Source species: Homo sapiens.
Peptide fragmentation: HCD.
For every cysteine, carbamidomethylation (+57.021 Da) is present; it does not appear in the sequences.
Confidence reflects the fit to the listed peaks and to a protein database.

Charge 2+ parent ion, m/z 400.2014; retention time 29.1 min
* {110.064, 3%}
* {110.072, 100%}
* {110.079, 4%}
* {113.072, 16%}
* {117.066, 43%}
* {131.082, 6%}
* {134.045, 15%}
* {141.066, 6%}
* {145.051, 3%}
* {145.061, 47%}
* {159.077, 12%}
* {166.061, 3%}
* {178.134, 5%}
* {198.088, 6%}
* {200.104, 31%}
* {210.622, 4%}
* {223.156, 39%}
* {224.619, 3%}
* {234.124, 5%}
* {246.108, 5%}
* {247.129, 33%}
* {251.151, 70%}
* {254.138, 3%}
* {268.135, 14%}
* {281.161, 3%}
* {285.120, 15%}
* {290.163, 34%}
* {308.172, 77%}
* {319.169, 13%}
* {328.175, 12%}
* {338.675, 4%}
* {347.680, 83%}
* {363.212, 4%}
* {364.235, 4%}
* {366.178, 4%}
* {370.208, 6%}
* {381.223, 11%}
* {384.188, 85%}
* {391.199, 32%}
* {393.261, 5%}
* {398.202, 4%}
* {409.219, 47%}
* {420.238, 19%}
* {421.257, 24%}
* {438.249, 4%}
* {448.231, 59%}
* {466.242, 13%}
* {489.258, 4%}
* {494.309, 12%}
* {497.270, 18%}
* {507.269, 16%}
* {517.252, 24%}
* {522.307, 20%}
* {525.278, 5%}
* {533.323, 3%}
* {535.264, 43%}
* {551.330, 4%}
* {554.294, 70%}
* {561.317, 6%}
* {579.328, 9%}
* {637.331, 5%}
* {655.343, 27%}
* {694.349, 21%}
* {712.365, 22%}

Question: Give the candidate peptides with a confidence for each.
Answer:
1. SGTGIHID: 99%

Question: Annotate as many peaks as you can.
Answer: y1 +D 134.05 | y2 +I 247.13 | y3 +H 384.19 | y4 +I 497.27 | y5 +G 554.29 | y6 +T 655.34 | y6^2 328.18 | y7 +G 712.37 | b2 +SG 145.06 | b3 +T 246.11 | y3-H2O 366.18 | y6-H2O 637.33 | y6-H2O^2 319.17 | y7-H2O 694.35 | y7-H2O^2 347.68 | b4-H2O 285.12 | b5-H2O 398.20 | b6-H2O 535.26 | b6-H2O^2 268.14 | a2 117.07 | p-H2O^2 391.20 | internal-GT-CO 131.08 | internal-GT-H2O 141.07 | internal-GT 159.08 | internal-IH-CO 223.16 | internal-IH 251.15 | internal-GIH 308.17 | internal-IHI 364.24 | internal-TGIH 409.22 | internal-GIHI 421.26 | immonium H 110.07

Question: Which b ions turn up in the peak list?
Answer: b2 and b3.

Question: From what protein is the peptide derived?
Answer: Bifunctional arginine demethylase and lysyl-hydroxylase JMJD6 (JMJD6, Q6NYC1), residues 182 to 189.

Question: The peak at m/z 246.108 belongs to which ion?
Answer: Identity of m/z 246.108: b3 - the first 3 residues (SGT), charge 1+.

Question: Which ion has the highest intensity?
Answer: m/z 110.072 = immonium H; the immonium ion of histidine.